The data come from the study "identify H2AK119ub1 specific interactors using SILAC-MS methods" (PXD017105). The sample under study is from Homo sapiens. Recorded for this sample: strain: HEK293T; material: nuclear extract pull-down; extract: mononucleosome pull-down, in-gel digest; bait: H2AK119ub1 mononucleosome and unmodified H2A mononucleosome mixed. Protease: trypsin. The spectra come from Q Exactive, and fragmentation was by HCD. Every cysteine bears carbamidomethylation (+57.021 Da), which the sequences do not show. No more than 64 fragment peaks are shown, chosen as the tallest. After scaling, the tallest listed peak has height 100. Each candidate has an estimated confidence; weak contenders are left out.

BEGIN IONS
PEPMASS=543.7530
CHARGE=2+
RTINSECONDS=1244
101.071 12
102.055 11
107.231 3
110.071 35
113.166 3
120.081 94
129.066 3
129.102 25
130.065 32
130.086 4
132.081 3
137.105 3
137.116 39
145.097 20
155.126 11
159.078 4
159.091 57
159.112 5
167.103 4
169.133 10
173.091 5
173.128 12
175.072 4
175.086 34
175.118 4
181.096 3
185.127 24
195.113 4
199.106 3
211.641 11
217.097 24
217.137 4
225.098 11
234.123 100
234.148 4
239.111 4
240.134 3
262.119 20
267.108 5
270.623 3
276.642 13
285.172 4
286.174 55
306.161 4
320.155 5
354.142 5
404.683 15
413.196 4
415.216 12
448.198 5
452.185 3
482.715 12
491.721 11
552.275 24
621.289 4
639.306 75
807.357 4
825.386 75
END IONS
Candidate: NFWSHETR(+10.01)
Estimated probability: 99%
PTMs: a heavy SILAC label on R8; Elemental formula: C42[13C]6H65N11[15N]4O14; Mass error: -0.3 ppm; From protein: DNA-dependent protein kinase catalytic subunit (PRKDC, P78527); Protein positions: 2523-2530; Observed mass: 1085.491 Da
Fragment ions:
185.127 y1
286.174 y2
415.216 y3
552.275 y4
276.642 y4^2
639.306 y5
320.155 y5^2
825.386 y6
413.196 y6^2
262.119 b2
448.198 b3
404.683 y6-NH3^2
234.123 a2
225.098 int SH
239.111 int HE-CO
267.108 int HE
354.142 int SHE
102.055 immonium E
110.071 immonium H
120.081 immonium F
159.091 immonium W